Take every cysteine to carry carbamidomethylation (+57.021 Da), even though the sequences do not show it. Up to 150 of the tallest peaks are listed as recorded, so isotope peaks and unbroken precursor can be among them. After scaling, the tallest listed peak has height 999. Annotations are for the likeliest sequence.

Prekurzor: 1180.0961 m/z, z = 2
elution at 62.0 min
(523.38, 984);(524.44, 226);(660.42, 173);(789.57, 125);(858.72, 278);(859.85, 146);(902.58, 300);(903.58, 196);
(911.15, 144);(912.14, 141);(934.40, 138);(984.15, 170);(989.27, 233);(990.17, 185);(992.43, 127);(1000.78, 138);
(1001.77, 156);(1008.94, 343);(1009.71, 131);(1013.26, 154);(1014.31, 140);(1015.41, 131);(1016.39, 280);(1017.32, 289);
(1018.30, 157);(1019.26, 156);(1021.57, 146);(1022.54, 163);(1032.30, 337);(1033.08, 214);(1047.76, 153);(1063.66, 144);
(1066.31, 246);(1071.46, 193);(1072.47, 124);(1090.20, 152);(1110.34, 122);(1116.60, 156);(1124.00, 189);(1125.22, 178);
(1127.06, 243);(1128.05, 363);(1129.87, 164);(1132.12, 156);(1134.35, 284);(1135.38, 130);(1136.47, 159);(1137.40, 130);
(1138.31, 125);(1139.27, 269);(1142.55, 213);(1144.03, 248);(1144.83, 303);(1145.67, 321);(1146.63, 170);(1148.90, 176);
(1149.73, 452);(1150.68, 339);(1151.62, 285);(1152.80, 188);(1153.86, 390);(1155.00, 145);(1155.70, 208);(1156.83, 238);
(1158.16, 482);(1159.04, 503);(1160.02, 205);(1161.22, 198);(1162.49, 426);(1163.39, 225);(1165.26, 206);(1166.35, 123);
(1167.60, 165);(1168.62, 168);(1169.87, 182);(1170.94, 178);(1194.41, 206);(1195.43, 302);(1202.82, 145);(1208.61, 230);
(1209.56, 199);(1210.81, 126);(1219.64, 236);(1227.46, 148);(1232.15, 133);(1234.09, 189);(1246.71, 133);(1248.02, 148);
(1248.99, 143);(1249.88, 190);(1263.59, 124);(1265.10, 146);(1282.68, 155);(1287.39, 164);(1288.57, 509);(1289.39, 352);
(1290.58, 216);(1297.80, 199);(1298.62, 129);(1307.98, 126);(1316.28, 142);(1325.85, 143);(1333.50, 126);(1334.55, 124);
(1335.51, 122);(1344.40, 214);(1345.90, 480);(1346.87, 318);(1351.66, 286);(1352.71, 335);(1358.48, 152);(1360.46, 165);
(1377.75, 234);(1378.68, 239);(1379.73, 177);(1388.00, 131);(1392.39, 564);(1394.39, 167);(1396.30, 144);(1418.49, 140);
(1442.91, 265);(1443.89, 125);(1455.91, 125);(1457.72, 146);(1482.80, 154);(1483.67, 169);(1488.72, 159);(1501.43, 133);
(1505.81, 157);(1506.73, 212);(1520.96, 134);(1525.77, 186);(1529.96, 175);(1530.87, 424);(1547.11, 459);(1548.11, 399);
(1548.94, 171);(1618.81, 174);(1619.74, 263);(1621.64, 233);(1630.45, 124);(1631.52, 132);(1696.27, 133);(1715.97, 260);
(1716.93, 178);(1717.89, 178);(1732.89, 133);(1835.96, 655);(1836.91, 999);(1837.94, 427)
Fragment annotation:
  523.38 y5
  660.42 y6
  789.57 y7
  902.58 y8
  1017.32 y9
  1377.75 y12
  1506.73 y13
  1619.74 y14
  1732.89 y15
  1142.55 b9
  1457.72 b12
  1836.91 b15
  524.44 y5+i
  903.58 y8+i
  1018.30 y9+i
  1378.68 y12+i
  1837.94 b15+i
Candidate peptides:
1. LVDWIILQ[+0.9840]CAEDIEHPPPGR | probable, 85%
2. LVDWIILQCAEDIEHPPPGR at M+1 | outside chance, 5%
The 1 Da shift has two readings: isotope or deamidation.
Mods: deamidation on Q8
Chemical formula: C106H163N27O32S
Precursor mass error: +4.2 ppm
Share of listed intensity explained: 16%
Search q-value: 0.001
Order not shown by the fragments: L1-I5, A10-E11, P16-R20

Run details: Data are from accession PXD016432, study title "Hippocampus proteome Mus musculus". Source species: Mus musculus. Digestion of the proteins employed trypsin. Note that the data were acquired on Orbitrap Fusion ETD with CID fragmentation. Fragment tolerance: 0.5 m/z.